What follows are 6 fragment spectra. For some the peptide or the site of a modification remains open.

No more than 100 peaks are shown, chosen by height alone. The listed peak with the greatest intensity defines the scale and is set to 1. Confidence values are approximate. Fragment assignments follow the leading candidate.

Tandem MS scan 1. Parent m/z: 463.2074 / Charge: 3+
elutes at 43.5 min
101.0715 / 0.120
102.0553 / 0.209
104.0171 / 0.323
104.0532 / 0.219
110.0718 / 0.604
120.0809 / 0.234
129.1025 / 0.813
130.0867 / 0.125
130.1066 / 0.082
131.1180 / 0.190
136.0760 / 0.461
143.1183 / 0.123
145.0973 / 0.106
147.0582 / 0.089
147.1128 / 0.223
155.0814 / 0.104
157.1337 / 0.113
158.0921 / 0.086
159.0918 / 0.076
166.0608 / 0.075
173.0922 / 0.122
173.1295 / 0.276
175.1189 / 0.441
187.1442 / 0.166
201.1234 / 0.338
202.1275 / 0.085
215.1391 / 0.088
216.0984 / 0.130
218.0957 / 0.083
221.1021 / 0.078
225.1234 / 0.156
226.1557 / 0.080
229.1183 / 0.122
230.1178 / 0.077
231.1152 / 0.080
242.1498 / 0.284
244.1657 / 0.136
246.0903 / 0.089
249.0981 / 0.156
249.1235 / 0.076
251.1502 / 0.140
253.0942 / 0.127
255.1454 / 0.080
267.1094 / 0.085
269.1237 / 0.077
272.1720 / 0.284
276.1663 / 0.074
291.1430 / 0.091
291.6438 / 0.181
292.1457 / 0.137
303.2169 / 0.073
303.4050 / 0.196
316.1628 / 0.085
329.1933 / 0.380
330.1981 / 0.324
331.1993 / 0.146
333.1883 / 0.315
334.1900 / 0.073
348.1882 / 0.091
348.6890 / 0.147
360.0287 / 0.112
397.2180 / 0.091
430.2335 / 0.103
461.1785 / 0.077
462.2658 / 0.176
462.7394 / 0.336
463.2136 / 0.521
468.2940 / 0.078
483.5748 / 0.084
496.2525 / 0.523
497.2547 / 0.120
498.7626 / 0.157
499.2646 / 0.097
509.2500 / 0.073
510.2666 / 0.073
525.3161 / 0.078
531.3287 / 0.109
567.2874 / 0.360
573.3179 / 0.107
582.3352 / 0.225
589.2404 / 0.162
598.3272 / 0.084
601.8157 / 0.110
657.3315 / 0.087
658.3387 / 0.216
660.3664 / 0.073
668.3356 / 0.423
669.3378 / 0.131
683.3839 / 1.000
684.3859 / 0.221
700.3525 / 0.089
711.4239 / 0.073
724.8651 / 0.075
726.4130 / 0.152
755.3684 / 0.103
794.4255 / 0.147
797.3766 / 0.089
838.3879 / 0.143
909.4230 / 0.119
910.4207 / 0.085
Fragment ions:
496.2525	y4
136.0760	Y immonium
175.1189	y1
668.3356	y6
567.2874	y5
333.1883	y3
104.0532	M immonium
589.2404	b6
838.3879	y8-H2O
669.3378	y6 isotope
101.0715	Q immonium
497.2547	y4 isotope
909.4230	y9-H2O
246.0903	b2
147.0582	a1
158.0921	y1-NH3
910.4207	y9-H2O isotope
316.1628	y3-NH3
218.0957	a2
461.1785	b4
276.1663	y2
334.1900	y3 isotope
Ranked matches:
1. C(pam)ASQAGMTAYGTR 70%
Precursor neutral mass: 1386.600 Da

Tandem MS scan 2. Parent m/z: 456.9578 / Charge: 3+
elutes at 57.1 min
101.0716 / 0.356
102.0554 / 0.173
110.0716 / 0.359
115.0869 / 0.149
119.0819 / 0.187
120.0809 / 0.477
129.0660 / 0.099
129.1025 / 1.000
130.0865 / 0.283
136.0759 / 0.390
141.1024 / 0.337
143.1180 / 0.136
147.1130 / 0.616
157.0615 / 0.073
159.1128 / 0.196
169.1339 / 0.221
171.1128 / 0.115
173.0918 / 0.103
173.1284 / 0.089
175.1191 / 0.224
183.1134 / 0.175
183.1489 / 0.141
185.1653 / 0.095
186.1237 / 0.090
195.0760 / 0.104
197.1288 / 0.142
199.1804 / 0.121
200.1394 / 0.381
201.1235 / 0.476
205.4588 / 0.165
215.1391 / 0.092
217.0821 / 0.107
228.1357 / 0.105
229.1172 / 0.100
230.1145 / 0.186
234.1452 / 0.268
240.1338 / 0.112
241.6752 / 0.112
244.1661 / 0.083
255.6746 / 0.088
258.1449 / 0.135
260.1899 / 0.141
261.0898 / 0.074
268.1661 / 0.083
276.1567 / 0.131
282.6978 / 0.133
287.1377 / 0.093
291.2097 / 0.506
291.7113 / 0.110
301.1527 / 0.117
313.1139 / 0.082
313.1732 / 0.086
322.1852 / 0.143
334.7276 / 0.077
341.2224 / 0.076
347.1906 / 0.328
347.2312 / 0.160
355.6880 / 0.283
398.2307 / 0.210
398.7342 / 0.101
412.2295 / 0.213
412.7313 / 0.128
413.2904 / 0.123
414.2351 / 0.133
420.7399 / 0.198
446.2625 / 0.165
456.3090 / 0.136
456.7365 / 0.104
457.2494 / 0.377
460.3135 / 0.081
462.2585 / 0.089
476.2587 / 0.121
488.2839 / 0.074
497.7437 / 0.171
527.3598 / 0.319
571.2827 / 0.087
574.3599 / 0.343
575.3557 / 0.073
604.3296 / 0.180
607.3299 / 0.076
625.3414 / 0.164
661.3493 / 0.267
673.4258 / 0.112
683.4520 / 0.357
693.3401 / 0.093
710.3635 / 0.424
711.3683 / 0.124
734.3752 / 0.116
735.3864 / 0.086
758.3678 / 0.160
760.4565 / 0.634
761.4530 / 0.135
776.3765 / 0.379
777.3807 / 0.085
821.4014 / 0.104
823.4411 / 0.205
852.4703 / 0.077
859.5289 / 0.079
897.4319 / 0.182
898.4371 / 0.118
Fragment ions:
129.1025	y1-H2O
760.4565	y7
147.1130	y1
574.3599	y5
130.0865	y1-NH3
234.1452	y2
347.2312	y3
761.4530	y7 isotope
413.2904	b3
673.4258	y6
186.1237	b1
255.6746	b4 2+
460.3135	y4
859.5289	y8
Ranked matches:
1. (cam)-KKVPVSVNLLSK 50%
2. K(cam)KVPVSVNLLSK 15%
Precursor neutral mass: 1367.852 Da

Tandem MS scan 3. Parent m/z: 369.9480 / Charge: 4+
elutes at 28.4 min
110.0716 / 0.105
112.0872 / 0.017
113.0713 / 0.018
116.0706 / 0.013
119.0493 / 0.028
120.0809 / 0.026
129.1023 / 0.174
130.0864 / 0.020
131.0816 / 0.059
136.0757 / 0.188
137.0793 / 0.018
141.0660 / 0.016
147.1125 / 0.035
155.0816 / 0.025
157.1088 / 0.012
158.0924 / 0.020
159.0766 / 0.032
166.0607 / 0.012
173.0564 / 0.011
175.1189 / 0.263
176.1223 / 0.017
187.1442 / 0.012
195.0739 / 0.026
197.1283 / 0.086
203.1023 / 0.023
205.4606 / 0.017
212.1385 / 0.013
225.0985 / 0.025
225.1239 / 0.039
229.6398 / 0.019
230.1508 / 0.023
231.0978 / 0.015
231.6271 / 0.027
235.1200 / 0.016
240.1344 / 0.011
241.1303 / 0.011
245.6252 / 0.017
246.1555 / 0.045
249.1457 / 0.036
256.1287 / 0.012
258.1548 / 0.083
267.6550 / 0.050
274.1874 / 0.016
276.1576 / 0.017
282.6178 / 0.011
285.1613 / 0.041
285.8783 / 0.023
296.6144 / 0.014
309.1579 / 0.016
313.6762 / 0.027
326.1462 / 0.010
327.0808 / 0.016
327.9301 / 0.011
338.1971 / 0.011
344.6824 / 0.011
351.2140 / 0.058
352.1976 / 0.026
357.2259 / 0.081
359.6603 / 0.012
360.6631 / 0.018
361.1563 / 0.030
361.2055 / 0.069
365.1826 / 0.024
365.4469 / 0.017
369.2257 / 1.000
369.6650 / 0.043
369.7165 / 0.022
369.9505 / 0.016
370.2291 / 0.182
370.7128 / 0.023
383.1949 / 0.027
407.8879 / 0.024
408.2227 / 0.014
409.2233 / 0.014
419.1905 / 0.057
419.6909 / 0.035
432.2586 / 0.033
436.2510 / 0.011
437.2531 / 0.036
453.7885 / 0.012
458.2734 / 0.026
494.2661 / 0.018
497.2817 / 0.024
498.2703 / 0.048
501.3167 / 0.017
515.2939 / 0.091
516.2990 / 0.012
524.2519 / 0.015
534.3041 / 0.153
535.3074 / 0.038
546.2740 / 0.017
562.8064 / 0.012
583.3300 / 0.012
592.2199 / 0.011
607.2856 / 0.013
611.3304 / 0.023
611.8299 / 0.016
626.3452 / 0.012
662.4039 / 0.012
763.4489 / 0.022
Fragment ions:
175.1189	y1
136.0757	Y immonium
534.3041	y4
110.0716	H immonium
267.6550	y4 2+
535.3074	y4 isotope
437.2531	y3
155.0816	b2
407.8879	y10 3+
611.3304	y10 2+
763.4489	y6
158.0924	y1-NH3
137.0793	Y immonium isotope
494.2661	y8 2+
176.1223	y1 isotope
112.0872	R-NH3 immonium
365.4469	p-H2O 4+
245.6252	b5 2+
611.8299	y10 2+ isotope
274.1874	y2
369.9505	p 4+
408.2227	y10 3+ isotope
562.8064	y9 2+
662.4039	y5
157.1088	y1-H2O
256.1287	b3
326.1462	int SHT
Ranked matches:
1. PGTPHSHTKPYVR 99%
Calculated mass: 1475.7633 Da
Bond coverage: 10 of 12
From protein: Large ribosomal subunit protein eL18 (RPL18, Q07020)
Precursor neutral mass: 1475.763 Da

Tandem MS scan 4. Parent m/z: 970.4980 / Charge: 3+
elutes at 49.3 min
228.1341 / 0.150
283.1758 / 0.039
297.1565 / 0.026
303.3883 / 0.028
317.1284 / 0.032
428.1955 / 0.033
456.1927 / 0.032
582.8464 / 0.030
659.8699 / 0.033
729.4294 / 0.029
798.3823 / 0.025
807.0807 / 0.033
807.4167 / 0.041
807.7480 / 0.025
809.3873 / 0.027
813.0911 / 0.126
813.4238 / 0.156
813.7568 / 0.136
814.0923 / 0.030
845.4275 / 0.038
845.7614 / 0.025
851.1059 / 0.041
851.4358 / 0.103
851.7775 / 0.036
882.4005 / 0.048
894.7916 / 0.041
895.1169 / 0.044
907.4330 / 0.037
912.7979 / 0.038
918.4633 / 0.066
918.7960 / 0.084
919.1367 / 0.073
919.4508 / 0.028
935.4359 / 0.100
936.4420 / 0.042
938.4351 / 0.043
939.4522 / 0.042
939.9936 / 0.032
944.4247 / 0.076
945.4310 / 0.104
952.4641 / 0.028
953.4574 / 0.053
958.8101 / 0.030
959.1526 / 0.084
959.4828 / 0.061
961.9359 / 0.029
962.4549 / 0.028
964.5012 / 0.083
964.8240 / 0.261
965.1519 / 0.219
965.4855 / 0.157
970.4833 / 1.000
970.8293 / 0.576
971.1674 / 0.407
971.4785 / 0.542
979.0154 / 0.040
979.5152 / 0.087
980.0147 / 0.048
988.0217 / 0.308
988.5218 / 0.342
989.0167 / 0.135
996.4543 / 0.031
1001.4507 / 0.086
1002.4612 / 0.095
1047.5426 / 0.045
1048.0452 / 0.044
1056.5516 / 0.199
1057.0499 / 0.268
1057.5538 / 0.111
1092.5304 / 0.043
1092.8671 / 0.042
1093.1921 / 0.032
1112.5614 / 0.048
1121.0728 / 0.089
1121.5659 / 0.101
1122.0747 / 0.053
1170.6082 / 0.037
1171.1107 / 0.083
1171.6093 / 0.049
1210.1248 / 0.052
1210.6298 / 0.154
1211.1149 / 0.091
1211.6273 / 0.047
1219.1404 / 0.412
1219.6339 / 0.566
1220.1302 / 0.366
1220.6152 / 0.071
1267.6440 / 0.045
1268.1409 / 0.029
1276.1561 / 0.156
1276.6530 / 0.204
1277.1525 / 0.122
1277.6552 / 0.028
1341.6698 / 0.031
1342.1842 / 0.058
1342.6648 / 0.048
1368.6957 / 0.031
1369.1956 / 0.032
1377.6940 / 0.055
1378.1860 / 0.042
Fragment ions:
1219.6339	y22 2+ isotope
1219.1404	y22 2+
1220.1302	y22 2+ 2nd isotope
988.5218	y18 2+ isotope
988.0217	y18 2+
1057.0499	y19 2+ isotope
964.8240	p-NH3 3+
965.1519	p-NH3 3+ isotope
1276.6530	y23 2+ isotope
1056.5516	y19 2+
965.4855	p-NH3 3+ 2nd isotope
1276.1561	y23 2+
1210.6298	y22-NH3 2+
228.1341	b3
989.0167	y18 2+ 2nd isotope
1277.1525	y23 2+ 2nd isotope
1057.5538	y19 2+ 2nd isotope
1121.5659	y20 2+ isotope
935.4359	b9
1121.0728	y20 2+
979.5152	y18-NH3 2+
918.7960	y25 3+ isotope
1171.1107	y21 2+ isotope
919.1367	y25 3+ 2nd isotope
918.4633	y25 3+
1122.0747	y20 2+ 2nd isotope
1210.1248	y22-H2O 2+
1171.6093	y21 2+ 2nd isotope
980.0147	y18-NH3 2+ isotope
1112.5614	y20-NH3 2+
1267.6440	y23-NH3 2+
1047.5426	y19-H2O 2+
1048.0452	y19-H2O 2+ isotope
936.4420	b9 isotope
894.7916	y24 3+
979.0154	y18-H2O 2+
283.1758	int GKP
1170.6082	y21 2+
317.1284	int AMN
456.1927	b5-NH3
1341.6698	y24 2+
582.8464	y10 2+
1268.1409	y23-NH3 2+ isotope
729.4294	y6
1277.6552	y23 2+ 3rd isotope
798.3823	b8
Ranked matches:
1. GVAMNPVEHPFGGGNH(ox)QHIGKPSTIRR 25%
2. GVAMNPVEHPFGGGNHQH(ox)IGKPSTIRR 10%
Precursor neutral mass: 2908.472 Da

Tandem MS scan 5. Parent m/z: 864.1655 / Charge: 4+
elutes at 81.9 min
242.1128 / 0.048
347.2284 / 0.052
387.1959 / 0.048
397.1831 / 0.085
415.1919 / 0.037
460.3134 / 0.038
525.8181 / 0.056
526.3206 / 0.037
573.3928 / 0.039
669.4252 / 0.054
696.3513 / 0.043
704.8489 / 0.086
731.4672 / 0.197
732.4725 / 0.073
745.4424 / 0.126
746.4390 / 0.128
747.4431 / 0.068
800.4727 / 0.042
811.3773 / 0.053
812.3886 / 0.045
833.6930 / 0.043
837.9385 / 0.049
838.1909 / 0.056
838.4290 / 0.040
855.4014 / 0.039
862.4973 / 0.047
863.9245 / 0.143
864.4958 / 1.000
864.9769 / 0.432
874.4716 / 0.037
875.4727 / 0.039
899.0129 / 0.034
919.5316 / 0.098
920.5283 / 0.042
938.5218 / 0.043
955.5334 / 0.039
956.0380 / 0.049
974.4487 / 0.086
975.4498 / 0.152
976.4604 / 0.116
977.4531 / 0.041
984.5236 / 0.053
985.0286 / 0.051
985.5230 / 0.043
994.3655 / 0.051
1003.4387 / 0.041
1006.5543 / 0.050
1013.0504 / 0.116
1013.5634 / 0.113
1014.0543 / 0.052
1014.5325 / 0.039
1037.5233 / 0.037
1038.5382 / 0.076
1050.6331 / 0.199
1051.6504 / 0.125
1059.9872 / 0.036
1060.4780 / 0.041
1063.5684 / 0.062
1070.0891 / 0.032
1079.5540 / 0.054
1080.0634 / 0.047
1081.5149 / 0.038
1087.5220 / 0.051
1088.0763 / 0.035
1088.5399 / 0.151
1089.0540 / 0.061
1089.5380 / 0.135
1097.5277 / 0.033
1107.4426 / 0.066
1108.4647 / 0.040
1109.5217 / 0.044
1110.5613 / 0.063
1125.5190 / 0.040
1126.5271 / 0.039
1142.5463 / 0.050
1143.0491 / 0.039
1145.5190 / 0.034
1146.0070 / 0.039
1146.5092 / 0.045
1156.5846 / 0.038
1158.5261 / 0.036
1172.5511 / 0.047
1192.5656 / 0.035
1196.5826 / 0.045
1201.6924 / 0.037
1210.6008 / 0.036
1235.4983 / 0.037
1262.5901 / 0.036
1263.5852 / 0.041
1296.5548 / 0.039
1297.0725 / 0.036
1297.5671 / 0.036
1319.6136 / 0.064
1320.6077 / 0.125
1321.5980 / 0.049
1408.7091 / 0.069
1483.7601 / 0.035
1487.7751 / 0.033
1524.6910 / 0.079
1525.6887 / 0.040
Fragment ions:
731.4672	y7
919.5316	y9
732.4725	y7 isotope
1107.4426	b9
1063.5684	y11
347.2284	y3
994.3655	b8
1006.5543	y10
862.4973	y8
920.5283	y9 isotope
1003.4387	b17 2+
573.3928	y5
1296.5548	b25 2+
460.3134	y4
1235.4983	b10
1059.9872	b18 2+
1145.5190	b21 2+
Ranked matches:
1. KEAESC(cam)DC(pam)LQGFQLTHSLGGGTGSGMGTLLISK 40%
2. KEAESC(cam)DC(pam)LQGFQLTHSLGGGTGSGMGTLLLSK 40%
Precursor neutral mass: 3452.633 Da

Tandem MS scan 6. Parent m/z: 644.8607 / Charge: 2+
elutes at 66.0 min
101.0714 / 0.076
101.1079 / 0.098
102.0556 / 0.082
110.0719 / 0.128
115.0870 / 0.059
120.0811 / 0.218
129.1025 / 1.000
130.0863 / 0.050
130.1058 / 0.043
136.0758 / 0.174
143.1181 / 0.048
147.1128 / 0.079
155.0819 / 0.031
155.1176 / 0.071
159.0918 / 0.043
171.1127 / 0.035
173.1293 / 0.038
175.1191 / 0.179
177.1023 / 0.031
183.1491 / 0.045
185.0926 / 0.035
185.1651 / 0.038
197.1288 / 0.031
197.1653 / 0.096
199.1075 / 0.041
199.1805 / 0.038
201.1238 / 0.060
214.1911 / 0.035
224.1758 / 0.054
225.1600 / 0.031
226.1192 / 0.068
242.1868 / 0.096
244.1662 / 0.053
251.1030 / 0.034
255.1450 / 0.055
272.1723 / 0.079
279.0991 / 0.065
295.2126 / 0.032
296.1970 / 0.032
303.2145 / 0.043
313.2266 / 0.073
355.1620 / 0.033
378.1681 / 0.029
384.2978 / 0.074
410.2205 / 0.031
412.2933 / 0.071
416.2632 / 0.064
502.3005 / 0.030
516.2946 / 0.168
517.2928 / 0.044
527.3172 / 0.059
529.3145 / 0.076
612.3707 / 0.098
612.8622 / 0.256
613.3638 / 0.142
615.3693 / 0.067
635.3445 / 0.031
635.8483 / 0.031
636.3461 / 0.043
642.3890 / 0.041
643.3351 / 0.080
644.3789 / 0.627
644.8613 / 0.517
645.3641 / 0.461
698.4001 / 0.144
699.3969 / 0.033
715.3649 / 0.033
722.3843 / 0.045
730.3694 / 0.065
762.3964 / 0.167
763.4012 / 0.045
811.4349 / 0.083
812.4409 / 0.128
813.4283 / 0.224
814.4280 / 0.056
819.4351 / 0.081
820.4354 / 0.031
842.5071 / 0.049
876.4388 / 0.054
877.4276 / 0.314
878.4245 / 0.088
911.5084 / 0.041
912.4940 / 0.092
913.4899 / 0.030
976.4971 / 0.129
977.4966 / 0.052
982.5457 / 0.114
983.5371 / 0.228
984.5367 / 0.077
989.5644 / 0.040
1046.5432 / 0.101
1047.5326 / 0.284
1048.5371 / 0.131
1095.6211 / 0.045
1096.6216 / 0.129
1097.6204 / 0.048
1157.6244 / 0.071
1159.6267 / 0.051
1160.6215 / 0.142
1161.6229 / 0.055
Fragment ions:
644.8613	p 2+
645.3641	p 2+ isotope
877.4276	y7
1047.5326	y9
612.8622	p-CH4SO 2+
983.5371	y9-CH4SO
813.4283	y7-CH4SO
120.0811	F immonium
175.1191	y1
516.2946	y4
762.3964	y6
698.4001	y6-CH4SO
613.3638	p-CH4SO 2+ isotope
1160.6215	y10
1048.5371	y9 isotope
976.4971	y8
1096.6216	y10-CH4SO
101.1079	a1
242.1868	b2
912.4940	y8-CH4SO
878.4245	y7 isotope
272.1723	y2
984.5367	y9-CH4SO isotope
384.2978	a4
313.2266	b3
412.2933	b4
615.3693	y5
527.3172	b5
814.4280	y7-CH4SO isotope
1161.6229	y10 isotope
255.1450	y2-NH3
224.1758	b2-H2O
977.4966	y8 isotope
1097.6204	y10-CH4SO isotope
763.4012	y6 isotope
636.3461	p-NH3 2+
214.1911	a2
699.3969	y6-CH4SO isotope
295.2126	b3-H2O
296.1970	b3-NH3
225.1600	b2-NH3
913.4899	y8-CH4SO isotope
Ranked matches:
1. KLAVN(deam)M(ox)VPFPR 99%
Calculated mass: 1287.7009 Da
Bond coverage: 9 of 10
Precursor neutral mass: 1287.707 Da

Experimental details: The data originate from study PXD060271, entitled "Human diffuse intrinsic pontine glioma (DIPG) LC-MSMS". organism=Homo sapiens. The study examines how H3.3K27M oncohistones drive CREB5/ID1 expression to sustain stem-like states in diffuse intrinsic pontine glioma (DIPG) cells, and how CREB5 works with the chromatin remodeler BRG1. This dataset is an anti-Flag immunoprecipitation mass spectrometry experiment in DIPG cells, comparing a Flag-tagged bait with an empty vector control. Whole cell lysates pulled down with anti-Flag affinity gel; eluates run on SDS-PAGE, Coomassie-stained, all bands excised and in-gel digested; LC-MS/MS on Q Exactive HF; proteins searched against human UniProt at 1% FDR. Conditions of this sample: material: cells; extract: anti-Flag immunoprecipitation. Protein digestion was performed with trypsin. Peptides were fragmented with HCD and the spectra were recorded on Q Exactive HF.